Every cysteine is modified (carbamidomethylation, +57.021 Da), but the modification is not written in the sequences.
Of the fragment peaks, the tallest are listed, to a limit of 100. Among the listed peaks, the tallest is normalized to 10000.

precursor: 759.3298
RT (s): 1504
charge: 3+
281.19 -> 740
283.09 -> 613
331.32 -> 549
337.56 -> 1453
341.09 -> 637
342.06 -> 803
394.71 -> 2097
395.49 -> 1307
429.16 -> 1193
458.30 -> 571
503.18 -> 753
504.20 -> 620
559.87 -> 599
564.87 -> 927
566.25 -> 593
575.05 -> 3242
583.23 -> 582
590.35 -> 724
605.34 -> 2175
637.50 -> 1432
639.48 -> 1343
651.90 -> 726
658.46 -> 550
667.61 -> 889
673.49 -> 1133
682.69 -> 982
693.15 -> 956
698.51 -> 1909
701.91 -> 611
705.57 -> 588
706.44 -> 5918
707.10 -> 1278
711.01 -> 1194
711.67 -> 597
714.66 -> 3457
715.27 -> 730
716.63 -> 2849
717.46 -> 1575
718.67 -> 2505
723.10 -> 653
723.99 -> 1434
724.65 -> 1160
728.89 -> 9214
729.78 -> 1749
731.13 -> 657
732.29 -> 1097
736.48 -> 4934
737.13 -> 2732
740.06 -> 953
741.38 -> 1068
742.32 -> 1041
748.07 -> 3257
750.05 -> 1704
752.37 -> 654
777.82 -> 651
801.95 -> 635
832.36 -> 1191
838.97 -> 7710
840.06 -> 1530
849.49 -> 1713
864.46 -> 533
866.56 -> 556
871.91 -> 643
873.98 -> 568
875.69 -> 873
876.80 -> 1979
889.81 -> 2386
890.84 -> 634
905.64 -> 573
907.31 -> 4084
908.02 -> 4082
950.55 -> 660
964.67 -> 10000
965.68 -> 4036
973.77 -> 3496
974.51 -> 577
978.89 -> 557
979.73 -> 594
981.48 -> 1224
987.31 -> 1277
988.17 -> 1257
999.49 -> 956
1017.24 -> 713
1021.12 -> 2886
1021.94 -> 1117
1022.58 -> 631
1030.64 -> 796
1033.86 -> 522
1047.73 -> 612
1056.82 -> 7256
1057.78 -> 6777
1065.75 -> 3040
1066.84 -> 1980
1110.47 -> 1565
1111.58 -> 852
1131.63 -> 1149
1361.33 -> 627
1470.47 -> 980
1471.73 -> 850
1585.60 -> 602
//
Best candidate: not identified
Measured neutral mass: 2274.968 Da

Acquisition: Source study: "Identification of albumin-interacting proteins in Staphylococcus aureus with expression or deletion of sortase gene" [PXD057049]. The sample under study is from Staphylococcus aureus. Conditions of this sample: genotype: srtA deletion; treatment: albumin bait; extract: albumin pull-down. Peptides were produced with trypsin as the protease. Tandem mass spectra were obtained on LTQ Orbitrap Elite by means of CID fragmentation. MS2 resolution: low (0.5 m/z tolerance).